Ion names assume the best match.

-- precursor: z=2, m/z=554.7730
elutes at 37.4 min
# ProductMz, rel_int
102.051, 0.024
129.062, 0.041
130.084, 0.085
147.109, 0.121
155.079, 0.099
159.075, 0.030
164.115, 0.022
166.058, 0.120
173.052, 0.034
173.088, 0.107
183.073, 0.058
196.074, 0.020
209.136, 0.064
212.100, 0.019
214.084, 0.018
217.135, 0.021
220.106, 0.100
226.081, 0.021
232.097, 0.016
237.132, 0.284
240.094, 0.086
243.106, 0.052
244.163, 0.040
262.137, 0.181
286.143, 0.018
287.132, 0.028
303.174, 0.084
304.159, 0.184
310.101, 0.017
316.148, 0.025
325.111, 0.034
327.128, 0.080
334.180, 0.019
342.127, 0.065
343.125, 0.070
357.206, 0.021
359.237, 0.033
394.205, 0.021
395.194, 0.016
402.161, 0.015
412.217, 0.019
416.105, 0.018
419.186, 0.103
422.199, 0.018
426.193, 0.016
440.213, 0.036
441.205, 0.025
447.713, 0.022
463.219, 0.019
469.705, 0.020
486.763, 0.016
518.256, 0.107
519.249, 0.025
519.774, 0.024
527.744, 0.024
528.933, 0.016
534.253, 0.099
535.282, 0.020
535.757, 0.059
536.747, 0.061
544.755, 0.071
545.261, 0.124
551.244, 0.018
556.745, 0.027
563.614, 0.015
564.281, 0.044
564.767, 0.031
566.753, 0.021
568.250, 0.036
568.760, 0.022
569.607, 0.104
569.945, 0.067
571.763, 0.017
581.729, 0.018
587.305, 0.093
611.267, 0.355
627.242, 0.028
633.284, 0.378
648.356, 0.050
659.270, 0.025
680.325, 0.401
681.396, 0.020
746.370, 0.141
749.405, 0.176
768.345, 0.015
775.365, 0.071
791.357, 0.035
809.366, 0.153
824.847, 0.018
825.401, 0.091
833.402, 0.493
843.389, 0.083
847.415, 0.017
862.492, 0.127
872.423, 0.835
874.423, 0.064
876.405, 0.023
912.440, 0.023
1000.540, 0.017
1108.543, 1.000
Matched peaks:
587.305  y5+
775.365  y7+
872.423  y8+
237.132  b2+
130.084  y1-NH3+
209.136  a2+
1108.543  p+
Candidate: VHPGMPDEVK, 90%
Mass error: -6.2 ppm | Share of listed intensity explained: 29% | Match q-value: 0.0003 | Precursor neutral mass: 1107.531 Da | Residues whose order the peaks leave open: V1-H2, G4-M5, P6-K10

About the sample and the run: This one is from Cuniculiplasma divulgatum. Proteolytic enzyme: trypsin.